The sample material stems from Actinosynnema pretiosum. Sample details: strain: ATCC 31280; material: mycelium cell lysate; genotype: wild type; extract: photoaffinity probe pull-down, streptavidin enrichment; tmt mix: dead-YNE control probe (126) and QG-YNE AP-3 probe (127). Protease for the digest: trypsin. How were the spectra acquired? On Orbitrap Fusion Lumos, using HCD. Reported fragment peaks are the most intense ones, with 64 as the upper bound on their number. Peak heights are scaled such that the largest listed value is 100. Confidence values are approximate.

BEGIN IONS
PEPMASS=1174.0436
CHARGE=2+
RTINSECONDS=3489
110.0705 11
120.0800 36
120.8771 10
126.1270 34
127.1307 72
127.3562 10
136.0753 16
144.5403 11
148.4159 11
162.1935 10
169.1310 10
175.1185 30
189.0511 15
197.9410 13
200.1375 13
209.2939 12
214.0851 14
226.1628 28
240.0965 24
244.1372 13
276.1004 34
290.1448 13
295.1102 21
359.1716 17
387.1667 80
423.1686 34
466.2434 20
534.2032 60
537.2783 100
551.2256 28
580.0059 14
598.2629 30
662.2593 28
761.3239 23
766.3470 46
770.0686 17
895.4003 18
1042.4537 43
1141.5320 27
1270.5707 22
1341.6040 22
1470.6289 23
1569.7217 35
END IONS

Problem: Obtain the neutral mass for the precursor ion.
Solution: 2346.073 Da, where the mass equals 2 times (m/z − 1.00728).

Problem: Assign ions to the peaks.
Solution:
- y1 +R, 175.1185
- y4 +GFS, 466.2434
- y5 +A, 537.2783
- y8 +GGD, 766.3470
- y9 +E, 895.4003
- y10 +F, 1042.4537
- y11 +V, 1141.5320
- y12 +E, 1270.5707
- y13 +A, 1341.6040
- y14 +E, 1470.6289
- y15 +V, 1569.7217
- b4, 551.2256
- y2-H2O, 244.1372
- b2-NH3, 240.0965
- b3-NH3, 387.1667
- b4-NH3, 534.2032
- b5-NH3, 662.2593
- b6-NH3, 761.3239
- internal M[Oxidation]Q, 276.1004
- internal FM[Oxidation], 295.1102
- internal QFM[Oxidation], 423.1686
- Imm-F, 120.0800

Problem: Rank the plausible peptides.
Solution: QQFM[Oxidation]QVVEAEVFEGGDAGFSR (prob. 90%)

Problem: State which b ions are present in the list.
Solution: b4.

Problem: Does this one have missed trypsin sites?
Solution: No site was missed.

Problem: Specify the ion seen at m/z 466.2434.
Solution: Ion y4 is the peak at m/z 466.2434: the last 4 residues (GFSR), charge 1+.

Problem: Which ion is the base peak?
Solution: It is y5 at m/z 537.2783: the last 5 residues (AGFSR), charge 1+.